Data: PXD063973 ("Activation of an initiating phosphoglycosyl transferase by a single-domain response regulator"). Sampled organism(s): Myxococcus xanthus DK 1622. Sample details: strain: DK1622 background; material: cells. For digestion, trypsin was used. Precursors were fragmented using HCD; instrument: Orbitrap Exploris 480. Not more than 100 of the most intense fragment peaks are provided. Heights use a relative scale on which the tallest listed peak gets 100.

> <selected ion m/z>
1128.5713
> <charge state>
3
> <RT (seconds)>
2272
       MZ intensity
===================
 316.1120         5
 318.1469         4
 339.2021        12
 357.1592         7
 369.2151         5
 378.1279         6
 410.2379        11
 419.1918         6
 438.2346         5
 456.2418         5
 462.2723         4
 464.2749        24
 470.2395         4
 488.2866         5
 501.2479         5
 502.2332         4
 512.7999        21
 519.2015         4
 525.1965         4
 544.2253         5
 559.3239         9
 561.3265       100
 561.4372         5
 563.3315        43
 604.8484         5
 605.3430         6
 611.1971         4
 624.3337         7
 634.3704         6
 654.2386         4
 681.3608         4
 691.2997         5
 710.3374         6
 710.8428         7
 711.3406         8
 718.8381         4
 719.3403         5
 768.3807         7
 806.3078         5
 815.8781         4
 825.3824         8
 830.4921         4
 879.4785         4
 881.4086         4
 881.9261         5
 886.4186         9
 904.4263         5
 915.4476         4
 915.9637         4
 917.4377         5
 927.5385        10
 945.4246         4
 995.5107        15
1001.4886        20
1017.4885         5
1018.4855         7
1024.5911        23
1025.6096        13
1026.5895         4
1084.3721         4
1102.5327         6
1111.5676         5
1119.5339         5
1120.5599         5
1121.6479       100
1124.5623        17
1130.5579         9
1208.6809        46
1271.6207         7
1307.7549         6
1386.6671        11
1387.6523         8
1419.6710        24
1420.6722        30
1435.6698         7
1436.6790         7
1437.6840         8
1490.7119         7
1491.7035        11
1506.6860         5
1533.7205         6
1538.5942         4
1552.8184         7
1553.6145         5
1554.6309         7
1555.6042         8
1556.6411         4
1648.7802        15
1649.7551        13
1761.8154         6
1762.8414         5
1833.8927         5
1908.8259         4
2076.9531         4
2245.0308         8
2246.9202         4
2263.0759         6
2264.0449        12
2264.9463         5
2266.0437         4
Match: APVTSPAGSGGIEFDFDLAEDVSPPPPVAPPPPR
How sure: 0.90
Elemental formula: C154H231N37O49 | Monoisotopic mass: 3382.6721 Da | Explained intensity: 56% | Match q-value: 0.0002 | From protein: DnaK family protein (MXAN_6605, Q1CY00) | Species: Myxococcus xanthus | Measured neutral mass: 3382.692 Da | Residues whose order the peaks leave open: A1-T4, P6-A7, G10-I12, A19-D21, P27-V28, P30-R34
Interpreted peaks: 563.33 y5, 634.37 y6, 830.49 y8, 927.54 y9, 464.27 y9++, 1024.59 y10, 512.80 y10++, 1121.65 y11, 561.33 y11++, 1208.68 y12, 604.85 y12++, 1307.75 y13, 1130.56 y21++, 369.22 b4, 456.24 b5, 624.33 b7, 681.36 b8, 768.38 b9, 995.51 b12, 1124.56 b13, 1271.62 b14, 1386.67 b15, 1533.72 b16, 1648.78 b17, 1761.82 b18, 2076.95 b21, 2263.08 b23, 438.23 b5-H2O, 2245.03 b23-H2O, 316.11 int AED, 378.13 int DFD, 462.27 int PPPVA, 488.29 int PPPPV, 525.20 int FDFD, 559.32 int PPPPVA